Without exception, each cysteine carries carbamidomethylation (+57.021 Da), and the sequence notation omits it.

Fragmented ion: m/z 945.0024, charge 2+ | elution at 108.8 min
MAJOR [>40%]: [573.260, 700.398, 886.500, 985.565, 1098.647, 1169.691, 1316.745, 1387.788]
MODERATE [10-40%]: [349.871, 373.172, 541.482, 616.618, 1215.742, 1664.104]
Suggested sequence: EDKEAFAIVSVPLSEVR, 45%; EDKEAFAIVSVPVSEIR, 45%
More than one sequence is compatible with the scan.
Explained peaks for the first candidate: 985.565 y9, 1169.691 y11, 886.500 y8, 1316.745 y12, 1098.647 y10, 1387.788 y13, 700.398 y6, 573.260 b5, 373.172 b3

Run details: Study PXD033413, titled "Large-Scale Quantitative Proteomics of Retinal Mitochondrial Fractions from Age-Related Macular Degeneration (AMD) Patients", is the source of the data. The sample was obtained from Homo sapiens. Sample conditions: material: retinal pigment epithelium, organelle-enriched fraction; clinical group: early AMD (Minnesota Grading System stage 2). The proteins had been digested by trypsin. The mass spectrometer used for acquisition was Orbitrap Fusion Lumos.